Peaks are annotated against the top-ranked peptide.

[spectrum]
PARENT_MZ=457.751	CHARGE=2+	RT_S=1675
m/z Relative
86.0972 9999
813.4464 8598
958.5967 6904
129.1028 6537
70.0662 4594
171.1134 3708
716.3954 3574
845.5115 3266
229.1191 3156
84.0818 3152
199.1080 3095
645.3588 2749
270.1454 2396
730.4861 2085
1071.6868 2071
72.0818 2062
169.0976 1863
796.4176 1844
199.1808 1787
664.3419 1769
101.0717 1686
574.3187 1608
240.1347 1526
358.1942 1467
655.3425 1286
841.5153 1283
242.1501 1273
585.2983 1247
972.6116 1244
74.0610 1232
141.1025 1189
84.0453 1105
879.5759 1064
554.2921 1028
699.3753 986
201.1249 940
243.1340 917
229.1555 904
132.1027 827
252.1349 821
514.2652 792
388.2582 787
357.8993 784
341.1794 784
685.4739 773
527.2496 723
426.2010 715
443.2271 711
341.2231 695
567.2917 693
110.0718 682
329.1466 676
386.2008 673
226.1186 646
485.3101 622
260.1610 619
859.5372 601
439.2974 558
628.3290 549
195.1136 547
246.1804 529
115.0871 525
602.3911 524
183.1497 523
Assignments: 132.1027 y1 +L, 260.1610 y2 +Q, 388.2582 y3 +K, 574.3187 y5 +GE, 645.3588 y6 +A, 716.3954 y7 +A, 813.4464 y8 +P, 199.1080 b2 +TP, 270.1454 b3 +A, 341.1794 b4 +A, 527.2496 b6 +GE, 655.3425 b7 +K, 243.1340 y2-NH3, 628.3290 y6-NH3, 699.3753 y7-NH3, 796.4176 y8-NH3, 252.1349 b3-H2O, 74.0610 a1, 171.1134 a2, 242.1501 a3, 141.1025 internal-PA-CO, 169.0976 internal-PA, 240.1347 internal-PAA, 329.1466 internal-AAGE, 426.2010 internal-PAAGE, 443.2271 internal-GEKQ, 554.2921 internal-PAAGEK, 70.0662 imm P, 84.0453 imm E-H2O, 84.0818 imm K-NH3, 86.0972 imm L/I, 101.0717 imm Q
Possible sequences:
1. TPAAGEKQL [firm, 99%]
Calculated monoisotopic mass: 913.4869 Da | Explained intensity: 58% | Cleavages seen: 7 of 8 | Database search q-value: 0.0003 | Protein's organism: Homo sapiens | Neutral mass: 913.487 Da

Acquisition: The sample comes from Homo sapiens. Recorded for this sample: extract: MHC class I immunoprecipitated peptides. The workflow contained no protease digestion step. MS instrument: orbitrap.